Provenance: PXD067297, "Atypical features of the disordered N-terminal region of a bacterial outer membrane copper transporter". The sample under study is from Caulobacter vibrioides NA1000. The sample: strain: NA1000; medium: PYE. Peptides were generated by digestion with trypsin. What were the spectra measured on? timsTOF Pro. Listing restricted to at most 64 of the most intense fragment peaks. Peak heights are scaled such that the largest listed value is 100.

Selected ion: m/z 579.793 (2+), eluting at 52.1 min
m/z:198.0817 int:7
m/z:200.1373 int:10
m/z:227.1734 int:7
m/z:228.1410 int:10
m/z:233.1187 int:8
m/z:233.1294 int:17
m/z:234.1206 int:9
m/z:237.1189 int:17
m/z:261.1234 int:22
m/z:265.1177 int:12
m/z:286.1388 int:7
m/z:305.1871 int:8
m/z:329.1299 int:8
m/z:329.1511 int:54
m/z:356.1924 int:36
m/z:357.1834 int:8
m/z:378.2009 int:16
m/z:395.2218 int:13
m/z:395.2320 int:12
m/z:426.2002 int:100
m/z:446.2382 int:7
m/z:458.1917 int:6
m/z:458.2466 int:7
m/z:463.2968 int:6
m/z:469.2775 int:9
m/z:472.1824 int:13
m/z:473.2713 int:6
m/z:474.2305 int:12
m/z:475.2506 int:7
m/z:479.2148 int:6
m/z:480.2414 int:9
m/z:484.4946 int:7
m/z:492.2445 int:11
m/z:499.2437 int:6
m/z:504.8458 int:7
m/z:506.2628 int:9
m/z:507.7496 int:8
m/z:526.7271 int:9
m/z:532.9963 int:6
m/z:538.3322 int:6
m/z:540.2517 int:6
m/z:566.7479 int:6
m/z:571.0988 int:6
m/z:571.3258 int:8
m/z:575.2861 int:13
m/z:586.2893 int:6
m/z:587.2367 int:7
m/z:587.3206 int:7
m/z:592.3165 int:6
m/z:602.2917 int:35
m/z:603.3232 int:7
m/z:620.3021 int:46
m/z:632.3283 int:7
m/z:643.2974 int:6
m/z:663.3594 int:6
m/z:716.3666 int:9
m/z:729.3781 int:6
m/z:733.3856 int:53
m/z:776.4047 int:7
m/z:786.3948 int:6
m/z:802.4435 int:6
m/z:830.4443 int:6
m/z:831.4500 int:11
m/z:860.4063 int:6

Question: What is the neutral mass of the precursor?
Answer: Neutral mass = 2 × (m/z − 1.00728) = 1157.571 Da.

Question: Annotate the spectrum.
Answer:
329.1511 y2 +YF
426.2002 y3 +P
265.1177 b2 +TY
378.2009 b3 +L
506.2628 b4 +Q
620.3021 b5 +N
733.3856 b6 +I
830.4443 b7 +P
602.2917 b5-18
716.3666 b6-17
237.1189 a2
802.4435 a7
233.1294 internal PY-28
261.1234 internal PY
356.1924 internal LQN
469.2775 internal LQNI

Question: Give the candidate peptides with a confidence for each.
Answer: TYLQNIPYF [0.99]

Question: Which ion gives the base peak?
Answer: m/z 426.2002, ion y3, the last 3 residues (PYF), charge 1+.

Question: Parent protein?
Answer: NADH-quinone oxidoreductase subunit D (nuoD, Q9A6X4), residues 61 to 69.